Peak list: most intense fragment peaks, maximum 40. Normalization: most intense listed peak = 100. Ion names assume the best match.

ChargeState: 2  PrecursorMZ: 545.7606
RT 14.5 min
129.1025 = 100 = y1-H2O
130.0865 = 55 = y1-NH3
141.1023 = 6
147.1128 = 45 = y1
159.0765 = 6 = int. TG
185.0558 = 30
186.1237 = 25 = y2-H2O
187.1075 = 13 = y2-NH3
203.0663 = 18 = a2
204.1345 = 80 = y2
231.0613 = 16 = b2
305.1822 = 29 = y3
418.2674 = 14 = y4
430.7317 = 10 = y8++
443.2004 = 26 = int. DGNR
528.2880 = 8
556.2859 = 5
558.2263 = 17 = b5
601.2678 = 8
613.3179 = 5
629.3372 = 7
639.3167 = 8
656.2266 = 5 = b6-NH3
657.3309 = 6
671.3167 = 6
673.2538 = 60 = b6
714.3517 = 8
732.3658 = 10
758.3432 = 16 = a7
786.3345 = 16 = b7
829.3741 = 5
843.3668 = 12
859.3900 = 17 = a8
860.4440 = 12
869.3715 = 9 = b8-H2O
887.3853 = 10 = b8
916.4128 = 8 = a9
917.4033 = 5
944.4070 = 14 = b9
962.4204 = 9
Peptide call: DDGNRDLTGK
Confidence in the match: confident, 99%
PTMs: none
Elemental formula: C42H71N15O19
Matched intensity: 80%
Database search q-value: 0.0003
From protein: WSC domain-containing protein (PROFUN_09268, A0A2P6NKU7)
Protein positions: 210-219
Neutral mass: 1089.507 Da
Stretches of unproven order: G3-R5

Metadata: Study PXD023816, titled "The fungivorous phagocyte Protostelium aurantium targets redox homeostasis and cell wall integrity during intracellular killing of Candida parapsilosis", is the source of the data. The study's record names Lodderomyces parapsilosis and Planoprotostelium fungivorum. Conditions of this sample: material: amoeba trophozoite cytoplasmic granules; medium: 2 mM phosphate buffer with Candida parapsilosis as food; extract: 2% acetic acid extract of membrane pellet, 10 kDa concentrated. Digestion was done with trypsin. Acquisition was done on Q Exactive HF.